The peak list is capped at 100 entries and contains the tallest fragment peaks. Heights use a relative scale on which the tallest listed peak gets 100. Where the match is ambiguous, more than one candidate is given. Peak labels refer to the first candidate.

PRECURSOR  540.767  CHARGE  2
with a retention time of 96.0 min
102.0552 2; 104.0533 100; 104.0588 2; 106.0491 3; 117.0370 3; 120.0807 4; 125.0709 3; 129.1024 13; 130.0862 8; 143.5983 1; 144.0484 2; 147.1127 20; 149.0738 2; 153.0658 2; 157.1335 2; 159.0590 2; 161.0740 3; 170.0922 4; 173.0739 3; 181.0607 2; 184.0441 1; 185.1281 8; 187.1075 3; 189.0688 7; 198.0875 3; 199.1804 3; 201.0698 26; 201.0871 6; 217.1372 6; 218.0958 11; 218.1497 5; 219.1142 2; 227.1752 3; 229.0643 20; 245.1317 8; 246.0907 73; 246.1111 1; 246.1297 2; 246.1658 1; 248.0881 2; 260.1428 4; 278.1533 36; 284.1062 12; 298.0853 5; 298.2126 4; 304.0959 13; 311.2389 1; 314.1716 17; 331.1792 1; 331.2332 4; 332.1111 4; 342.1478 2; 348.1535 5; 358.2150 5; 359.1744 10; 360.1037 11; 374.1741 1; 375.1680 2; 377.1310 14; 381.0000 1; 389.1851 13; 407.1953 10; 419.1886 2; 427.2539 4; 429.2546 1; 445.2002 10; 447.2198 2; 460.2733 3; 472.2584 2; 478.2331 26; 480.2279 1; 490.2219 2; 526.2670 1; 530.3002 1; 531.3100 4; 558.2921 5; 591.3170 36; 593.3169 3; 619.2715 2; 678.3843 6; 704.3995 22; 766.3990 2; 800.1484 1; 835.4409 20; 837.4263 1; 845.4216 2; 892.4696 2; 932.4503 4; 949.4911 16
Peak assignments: 147.11 [y_1], 278.15 [y_2], 407.20 [y_3], 478.23 [y_4], 591.32 [y_5], 704.40 [y_6], 835.44 [y_7], 949.49 [y_8], 246.09 [b_2], 377.13 [b_3], 129.10 [y_1-H2O], 130.09 [y_1-NH3], 260.14 [y_2-H2O], 389.19 [y_3-H2O], 932.45 [y_8-NH3], 229.06 [b_2-NH3], 360.10 [b_3-NH3], 218.10 [a_2], 157.13 [int LA-CO], 185.13 [int LA], 199.18 [int LL-CO], 201.09 [int AE], 217.14 [int ML-CO], 227.18 [int LL], 245.13 [int ML], 298.21 [int LLA], 314.17 [int LAE], 358.22 [int MLL], 359.17 [int NML], 427.25 [int LLAE], 429.25 [int MLLA], 472.26 [int NMLL], 102.06 [Imm-E], 104.05 [Imm-M]
Assignment: MNMLLAEMK 0.99
Elemental formula: C45H81N11O13S3; Explained intensity: 74%; Cleavages seen: 8 of 8; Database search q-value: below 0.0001; Neutral mass: 1079.519 Da; Residues whose order the peaks leave open: none

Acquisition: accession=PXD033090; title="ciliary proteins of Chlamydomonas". The sample was sourced from Chlamydomonas reinhardtii. The sample was digested using trypsin. MS2 spectra: HCD, acquired on Q Exactive HF.